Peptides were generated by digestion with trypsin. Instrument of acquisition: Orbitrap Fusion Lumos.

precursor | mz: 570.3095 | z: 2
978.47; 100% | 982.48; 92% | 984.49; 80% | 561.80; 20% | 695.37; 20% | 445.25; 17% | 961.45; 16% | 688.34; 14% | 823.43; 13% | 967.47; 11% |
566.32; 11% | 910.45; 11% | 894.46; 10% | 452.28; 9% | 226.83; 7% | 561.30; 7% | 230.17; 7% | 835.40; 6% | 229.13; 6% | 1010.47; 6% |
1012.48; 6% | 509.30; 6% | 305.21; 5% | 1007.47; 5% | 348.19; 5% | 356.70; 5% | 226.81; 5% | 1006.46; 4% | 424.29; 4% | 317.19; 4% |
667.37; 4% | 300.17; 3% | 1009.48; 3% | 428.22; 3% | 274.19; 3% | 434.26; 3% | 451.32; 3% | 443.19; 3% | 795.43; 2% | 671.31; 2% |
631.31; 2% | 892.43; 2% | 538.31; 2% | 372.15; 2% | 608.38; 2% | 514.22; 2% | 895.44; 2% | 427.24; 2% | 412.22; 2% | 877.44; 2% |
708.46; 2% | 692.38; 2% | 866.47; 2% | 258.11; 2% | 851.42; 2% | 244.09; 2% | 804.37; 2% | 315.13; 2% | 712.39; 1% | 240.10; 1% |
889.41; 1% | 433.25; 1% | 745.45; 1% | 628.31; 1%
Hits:
1. [+304.2071]-FGGEQAAR | 99%
Modifications: a TMTpro tag on the N-terminus | Matched intensity: 29% | Bonds covered: 6 of 7 | Observed mass: 1138.604 Da | Peptide ends: one end was not made by the enzyme | Residues the ladder does not order: A7-R8
Annotation:
y2-NH3: 229.13
int. GGE: 244.09
y3-NH3: 300.17
whole tag: 305.21
int. GEQ: 315.13
y3: 317.19
int. GGEQ: 372.15
a1: 424.29
y4-H2O: 427.24
y4-NH3: 428.22
y4: 445.25
b1: 452.28
b2: 509.30
precursor-NH3^2: 561.80
b3: 566.32
y6: 631.31
a4: 667.37
y7-NH3: 671.31
y7: 688.34
b4: 695.37
a5: 795.43
b5: 823.43
a6: 866.47
b6-NH3: 877.44
b6: 894.46